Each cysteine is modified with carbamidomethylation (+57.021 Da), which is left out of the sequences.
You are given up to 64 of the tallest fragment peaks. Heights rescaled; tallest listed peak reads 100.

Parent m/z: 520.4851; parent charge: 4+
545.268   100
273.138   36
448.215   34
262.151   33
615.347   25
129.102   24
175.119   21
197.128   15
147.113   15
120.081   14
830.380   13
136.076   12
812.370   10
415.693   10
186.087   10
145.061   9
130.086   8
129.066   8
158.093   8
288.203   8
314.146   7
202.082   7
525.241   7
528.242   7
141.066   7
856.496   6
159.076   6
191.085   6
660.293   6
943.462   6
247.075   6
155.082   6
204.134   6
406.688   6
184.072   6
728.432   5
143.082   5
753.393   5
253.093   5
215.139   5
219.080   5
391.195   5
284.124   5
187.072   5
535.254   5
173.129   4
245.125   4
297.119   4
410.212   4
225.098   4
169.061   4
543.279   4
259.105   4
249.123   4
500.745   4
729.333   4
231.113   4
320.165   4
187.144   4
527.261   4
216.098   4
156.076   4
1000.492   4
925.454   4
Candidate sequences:
- KGSHDFGTIGSGGSMDPGESR [99%]
PTMs: none
Molecular formula: C84H131N27O33S
Bond coverage: 12 of 20
Measured neutral mass: 2077.911 Da
Fragment matches:
545.268   100 y5
273.138   36 y5++
448.215   34 y4
262.151   33 y2
615.347   25 n/a
129.102   24 n/a
175.119   21 y1
197.128   15 TI-H2O internal
147.113   15 n/a
120.081   14 immonium F
830.380   13 b8
136.076   12 n/a
812.370   10 b8-H2O
415.693   10 b8++
186.087   10 n/a
145.061   9 GS internal
130.086   8 n/a
129.066   8 n/a
158.093   8 y1-NH3
288.203   8 n/a
314.146   7 n/a
202.082   7 GSG internal
525.241   7 b5
528.242   7 y5-NH3
141.066   7 GT-H2O internal
856.496   6 n/a
159.076   6 GT internal
191.085   6 SM-CO internal
660.293   6 y6
943.462   6 b9
247.075   6 MD internal
155.082   6 PG internal
204.134   6 n/a
406.688   6 b8-H2O++
184.072   6 GSG-H2O internal
728.432   5 n/a
143.082   5 n/a
753.393   5 n/a
253.093   5 HD internal
215.139   5 TI internal
219.080   5 SM internal
391.195   5 y3
284.124   5 PGE internal
187.072   5 GE internal
535.254   5 b11-H2O++
173.129   4 n/a
245.125   4 y2-NH3
297.119   4 n/a
410.212   4 b4
225.098   4 SH internal
169.061   4 GE-H2O internal
543.279   4 n/a
259.105   4 GSGG internal
249.123   4 n/a
500.745   4 b10++
729.333   4 b7
231.113   4 n/a
320.165   4 n/a
187.144   4 TI-CO internal
527.261   4 y5-H2O
216.098   4 y4-NH3++
156.076   4 n/a
1000.492   4 b10
925.454   4 b9-H2O

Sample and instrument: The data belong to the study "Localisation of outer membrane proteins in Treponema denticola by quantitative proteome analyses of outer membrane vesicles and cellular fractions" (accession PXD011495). Organism: Treponema denticola ATCC 35405. The sample: strain: ATCC 35405. Protease for the digest: trypsin. Run on Q Exactive.